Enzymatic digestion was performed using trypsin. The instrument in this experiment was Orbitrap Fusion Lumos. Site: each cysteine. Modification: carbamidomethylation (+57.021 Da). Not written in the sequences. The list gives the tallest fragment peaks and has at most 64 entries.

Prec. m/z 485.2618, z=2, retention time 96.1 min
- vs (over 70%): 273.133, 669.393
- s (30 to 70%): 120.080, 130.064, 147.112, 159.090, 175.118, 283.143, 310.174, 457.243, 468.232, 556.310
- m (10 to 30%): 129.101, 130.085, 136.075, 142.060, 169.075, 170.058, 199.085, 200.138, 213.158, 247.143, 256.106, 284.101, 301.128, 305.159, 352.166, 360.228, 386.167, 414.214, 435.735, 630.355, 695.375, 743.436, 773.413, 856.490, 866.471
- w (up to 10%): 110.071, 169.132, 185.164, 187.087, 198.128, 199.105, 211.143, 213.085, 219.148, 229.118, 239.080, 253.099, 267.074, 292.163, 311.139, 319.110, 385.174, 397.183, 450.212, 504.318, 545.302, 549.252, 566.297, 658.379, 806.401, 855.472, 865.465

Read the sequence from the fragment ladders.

For the precursor at m/z 485.2618 in charge state 2+, the neutral mass is 968.509 Da.

The y ladder begins at 19.018 (water plus a proton) and is read from the C-terminus:
y1 147.112: +128.094 = K
y2 310.174: +163.062 = Y
y3 457.243: +147.069 = F
y4 556.310: +99.067 = V
y5 669.393: +113.083 = L/I
y6 855.472: +186.079 = W
MH+ minus the last y ion: 114.04 = N

b-ion ladder, read starting at the N-terminus, from a single proton (1.007):
b2 301.128: +300.121 = tentatively H + Y, or N + W, order unknown
b3 414.214: +113.086 = L/I

The peptide NWLVFYK is the match, with a theoretical mass of 968.512 Da. Note that the steps do not separate L from I.

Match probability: 99%
Peak assignments: 147.11 y1+ +K; 310.17 y2+ +Y; 457.24 y3+ +F; 556.31 y4+ +V; 669.39 y5+ +L; 855.47 y6+ +W; 301.13 b2+ +NW; 414.21 b3+ +L; 129.10 y1-H2O+; 130.09 y1-NH3+; 292.16 y2-H2O+; 284.10 b2-NH3+; 397.18 b3-NH3+; 273.13 a2+; 185.16 internal LV-CO; 213.16 internal LV; 219.15 internal VF-CO; 247.14 internal VF; 283.14 internal FY-CO; 311.14 internal FY; 360.23 internal LVF; 120.08 immonium F; 136.08 immonium Y; 159.09 immonium W